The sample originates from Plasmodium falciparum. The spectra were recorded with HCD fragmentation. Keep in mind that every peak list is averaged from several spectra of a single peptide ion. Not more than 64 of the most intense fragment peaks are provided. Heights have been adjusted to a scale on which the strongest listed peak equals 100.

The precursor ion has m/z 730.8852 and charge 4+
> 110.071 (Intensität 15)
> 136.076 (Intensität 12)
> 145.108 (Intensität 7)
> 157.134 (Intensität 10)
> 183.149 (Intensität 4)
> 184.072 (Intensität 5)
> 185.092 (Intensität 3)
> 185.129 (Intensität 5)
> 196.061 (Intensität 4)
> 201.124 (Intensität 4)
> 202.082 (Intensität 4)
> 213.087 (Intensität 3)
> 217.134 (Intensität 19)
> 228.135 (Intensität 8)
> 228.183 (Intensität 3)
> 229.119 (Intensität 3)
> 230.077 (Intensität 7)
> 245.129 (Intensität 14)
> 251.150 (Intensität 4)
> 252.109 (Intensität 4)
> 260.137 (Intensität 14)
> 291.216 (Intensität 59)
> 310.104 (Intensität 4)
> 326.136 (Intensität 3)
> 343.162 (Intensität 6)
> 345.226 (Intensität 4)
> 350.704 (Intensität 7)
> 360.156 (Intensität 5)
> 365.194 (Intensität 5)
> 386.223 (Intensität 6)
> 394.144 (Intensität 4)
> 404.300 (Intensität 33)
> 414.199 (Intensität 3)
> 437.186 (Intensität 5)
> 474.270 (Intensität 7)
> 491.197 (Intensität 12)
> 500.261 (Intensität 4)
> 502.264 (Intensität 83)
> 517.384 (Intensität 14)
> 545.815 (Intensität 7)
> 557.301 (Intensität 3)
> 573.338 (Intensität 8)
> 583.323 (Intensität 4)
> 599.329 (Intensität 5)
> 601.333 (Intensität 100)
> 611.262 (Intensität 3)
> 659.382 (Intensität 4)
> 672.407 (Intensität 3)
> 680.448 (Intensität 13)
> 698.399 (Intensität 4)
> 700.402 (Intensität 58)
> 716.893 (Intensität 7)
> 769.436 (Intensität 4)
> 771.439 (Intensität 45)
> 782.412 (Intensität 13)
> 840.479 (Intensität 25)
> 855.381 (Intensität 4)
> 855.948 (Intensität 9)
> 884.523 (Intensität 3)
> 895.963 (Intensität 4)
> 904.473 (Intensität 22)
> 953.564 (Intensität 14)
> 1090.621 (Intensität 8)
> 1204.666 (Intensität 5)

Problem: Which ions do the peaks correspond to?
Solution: 601.333 (b4), 502.264 (b3), 291.216 (y1), 700.402 (b5), 771.439 (b6), 404.300 (y2), 840.479 (y5), 904.473 (y13²⁺), 217.134 (int. PF-CO), 110.071 (imm(H)), 517.384 (y3), 953.564 (y6), 260.137 (b1), 245.129 (int. PF), 782.412 (y11²⁺), 680.448 (y4), 491.197 (int. DPFM), 136.076 (imm(Y)), 157.134 (int. AI-CO), 855.948 (y12²⁺), 573.338 (a4), 1090.621 (y7), 228.135 (int. IN), 716.893 (y10²⁺), 145.108 (cleaved tag), 474.270 (a3), 230.077 (int. ND), 545.815 (y7²⁺), 343.162 (int. IND), 185.129 (int. AI), 1204.666 (y8), 437.186 (int. LC[+57.0215]Y), 360.156 (int. DPF), 365.194 (int. LNH), 394.144 (int. FMD), 345.226 (a2), 895.963 (y13-NH3²⁺), 659.382 (y9²⁺), 202.082 (int. ND-CO), 252.109 (int. NH), 251.150 (int. HL), 201.124 (int. EV-CO), 583.323 (b4-H2O), 884.523 (b7), 672.407 (a5), 414.199 (int. AIND), 185.092 (int. DP-CO), 229.119 (int. EV), 213.087 (int. DP)

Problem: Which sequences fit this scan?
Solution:
#1 [+144.1021]-DIEVVAINDPFMDLNHLC[+57.0215]YLLK[+144.1021] (prob. 99%)

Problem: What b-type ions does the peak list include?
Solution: b1, b3, b4, b5, b6 and b7.